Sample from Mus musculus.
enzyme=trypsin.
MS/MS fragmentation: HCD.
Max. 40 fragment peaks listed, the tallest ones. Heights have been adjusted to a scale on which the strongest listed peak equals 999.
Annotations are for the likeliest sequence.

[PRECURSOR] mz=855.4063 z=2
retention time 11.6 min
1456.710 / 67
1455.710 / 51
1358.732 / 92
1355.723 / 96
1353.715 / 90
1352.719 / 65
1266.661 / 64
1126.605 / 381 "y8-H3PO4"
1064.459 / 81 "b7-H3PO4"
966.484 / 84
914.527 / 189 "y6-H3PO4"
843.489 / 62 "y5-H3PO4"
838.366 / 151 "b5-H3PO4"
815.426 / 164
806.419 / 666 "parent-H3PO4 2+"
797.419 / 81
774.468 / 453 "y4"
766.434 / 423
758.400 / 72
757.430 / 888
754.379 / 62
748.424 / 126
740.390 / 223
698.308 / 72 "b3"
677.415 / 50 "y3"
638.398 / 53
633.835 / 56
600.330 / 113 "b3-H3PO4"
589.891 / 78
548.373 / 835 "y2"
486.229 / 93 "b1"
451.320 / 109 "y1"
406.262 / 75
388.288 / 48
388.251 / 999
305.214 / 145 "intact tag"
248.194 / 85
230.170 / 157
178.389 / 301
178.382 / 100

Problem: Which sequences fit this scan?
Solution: [TMTpro]-T[Phospho]PDAS[Phospho]PEPK[TMTpro] (0.99)

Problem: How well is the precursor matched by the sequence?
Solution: Calc. m/z 855.4058, error +0.5 ppm.

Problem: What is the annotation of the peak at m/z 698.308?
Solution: You are looking at b3 at m/z 698.308, which corresponds to the first 3 residues (TPD), charge 1+.

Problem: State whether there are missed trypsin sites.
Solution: No.

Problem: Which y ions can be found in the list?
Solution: y1, y2, y3 and y4.